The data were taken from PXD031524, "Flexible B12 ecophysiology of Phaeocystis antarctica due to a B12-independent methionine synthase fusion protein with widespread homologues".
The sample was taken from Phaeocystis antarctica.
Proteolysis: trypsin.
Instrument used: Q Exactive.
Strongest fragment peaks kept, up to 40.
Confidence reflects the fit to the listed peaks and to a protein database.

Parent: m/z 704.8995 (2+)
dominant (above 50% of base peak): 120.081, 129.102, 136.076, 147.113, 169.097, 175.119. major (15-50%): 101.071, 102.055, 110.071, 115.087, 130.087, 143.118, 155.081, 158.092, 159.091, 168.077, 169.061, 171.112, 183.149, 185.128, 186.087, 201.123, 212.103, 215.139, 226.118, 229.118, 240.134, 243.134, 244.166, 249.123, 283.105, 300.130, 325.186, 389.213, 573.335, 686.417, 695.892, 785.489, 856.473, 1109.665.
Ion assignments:
147.113	y1 +K
389.213	y4 +AGN
573.335	y6 +AL
686.417	y7 +I
785.489	y8 +V
1109.665	y11 +PNI
186.087	b2 +QG
300.130	b3 +N
129.102	y1-18
130.087	y1-17
168.077	b2-18
169.061	b2-17
283.105	b3-17
101.071	a1
158.092	a2
695.892	precursor-18^2
325.186	int PNI
Proposed sequence: QGNPNIVIALAGNK (prob. 99%)
Mods: none | Elemental formula: C61H105N19O19 | Theoretical neutral mass: 1407.7834 Da | Explained intensity: 43% | Bonds covered: 7 of 13 | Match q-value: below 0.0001 | Organism: Phaeocystis antarctica | Neutral mass: 1407.784 Da | Residues whose order the peaks leave open: Q1-G2, P4-I6, A9-L10, A11-N13